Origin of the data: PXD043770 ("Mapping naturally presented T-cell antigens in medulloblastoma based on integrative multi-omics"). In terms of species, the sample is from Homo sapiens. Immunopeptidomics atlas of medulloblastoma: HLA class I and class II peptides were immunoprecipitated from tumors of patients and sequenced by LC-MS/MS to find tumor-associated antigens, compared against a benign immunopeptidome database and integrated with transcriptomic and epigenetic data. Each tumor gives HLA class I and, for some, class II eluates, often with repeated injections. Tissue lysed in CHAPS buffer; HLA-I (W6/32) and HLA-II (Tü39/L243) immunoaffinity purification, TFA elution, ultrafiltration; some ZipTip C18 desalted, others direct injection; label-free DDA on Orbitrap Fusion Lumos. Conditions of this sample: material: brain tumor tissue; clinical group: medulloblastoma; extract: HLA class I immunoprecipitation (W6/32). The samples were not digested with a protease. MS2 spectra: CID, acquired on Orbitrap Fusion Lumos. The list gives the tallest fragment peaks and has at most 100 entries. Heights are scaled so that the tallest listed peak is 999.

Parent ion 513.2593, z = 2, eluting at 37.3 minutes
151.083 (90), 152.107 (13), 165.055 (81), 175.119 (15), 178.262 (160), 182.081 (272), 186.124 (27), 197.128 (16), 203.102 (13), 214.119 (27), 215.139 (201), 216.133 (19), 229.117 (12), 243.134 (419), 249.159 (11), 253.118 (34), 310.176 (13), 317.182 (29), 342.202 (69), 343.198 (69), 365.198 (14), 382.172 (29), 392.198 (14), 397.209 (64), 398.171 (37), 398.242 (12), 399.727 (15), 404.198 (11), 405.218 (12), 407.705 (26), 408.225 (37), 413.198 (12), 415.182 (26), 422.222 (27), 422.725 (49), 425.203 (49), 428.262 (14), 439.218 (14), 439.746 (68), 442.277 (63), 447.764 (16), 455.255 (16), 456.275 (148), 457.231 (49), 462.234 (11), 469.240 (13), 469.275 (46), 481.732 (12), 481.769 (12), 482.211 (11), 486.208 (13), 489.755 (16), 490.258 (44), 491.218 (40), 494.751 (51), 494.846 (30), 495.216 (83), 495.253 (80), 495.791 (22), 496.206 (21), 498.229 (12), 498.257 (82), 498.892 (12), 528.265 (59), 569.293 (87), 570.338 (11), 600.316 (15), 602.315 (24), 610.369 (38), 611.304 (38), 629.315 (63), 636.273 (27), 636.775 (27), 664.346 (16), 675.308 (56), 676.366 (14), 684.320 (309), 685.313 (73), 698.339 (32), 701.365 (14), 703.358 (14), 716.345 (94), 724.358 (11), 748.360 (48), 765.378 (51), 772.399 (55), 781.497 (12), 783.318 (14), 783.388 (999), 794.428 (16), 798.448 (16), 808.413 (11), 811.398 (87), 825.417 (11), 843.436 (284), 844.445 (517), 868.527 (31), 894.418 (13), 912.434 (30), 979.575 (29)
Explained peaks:
y1	182.081
y2	310.176
y3	397.209
y4	498.257
y5	569.293
y6	684.320
y7	783.388
y7++	392.198
y8	912.434
b2	243.134
b3	342.202
b4	457.231
b5	528.265
b6	629.315
b7	716.345
b8	844.445
b8++	422.725
y7-H2O	765.378
y8-H2O	894.418
b4-H2O	439.218
b6-H2O	611.304
b7-H2O	698.339
a2	215.139
internal SK	216.133
internal EV	229.117
internal TSK	317.182
internal EVDA	415.182
Match: LEVDATSKY
Assignment confidence: confident
Lower-ranked matches: none
Modifications: none | Calculated monoisotopic mass: 1024.5077 Da | Precursor error: -3.5 ppm | Explained intensity: 58% | Bonds covered: 8 of 8 | Taxon: Homo sapiens | Order not shown by the fragments: none